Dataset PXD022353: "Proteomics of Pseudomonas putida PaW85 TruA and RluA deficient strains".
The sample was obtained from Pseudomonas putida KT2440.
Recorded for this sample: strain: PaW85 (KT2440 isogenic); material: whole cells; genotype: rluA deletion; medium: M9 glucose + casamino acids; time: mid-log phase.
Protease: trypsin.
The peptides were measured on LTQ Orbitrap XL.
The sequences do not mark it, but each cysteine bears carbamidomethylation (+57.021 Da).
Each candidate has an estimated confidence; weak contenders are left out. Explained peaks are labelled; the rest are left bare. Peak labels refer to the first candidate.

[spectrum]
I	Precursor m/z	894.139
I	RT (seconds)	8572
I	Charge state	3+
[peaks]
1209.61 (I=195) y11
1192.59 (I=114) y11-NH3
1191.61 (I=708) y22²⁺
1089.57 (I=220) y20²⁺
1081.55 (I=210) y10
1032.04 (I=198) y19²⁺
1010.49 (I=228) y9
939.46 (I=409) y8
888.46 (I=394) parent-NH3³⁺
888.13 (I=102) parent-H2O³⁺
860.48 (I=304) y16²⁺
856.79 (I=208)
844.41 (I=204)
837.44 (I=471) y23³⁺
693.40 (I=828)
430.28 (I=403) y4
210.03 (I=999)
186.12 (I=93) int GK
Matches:
- LGKGFDEVDGKIVLQAAHEQDLAAR - probable, 90%
PTMs: none; Chemical formula: C117H190N34O38; Monoisotopic mass: 2679.3980 Da; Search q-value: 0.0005; Protein: Arginine--tRNA ligase (argS, Q88CU1); Residues: 476-500; Taxon: Pseudomonas putida; Order not fixed by the main ion series: L1-G2, G4-F5, E7-D9, G10-L14, H18-D21, L22-R25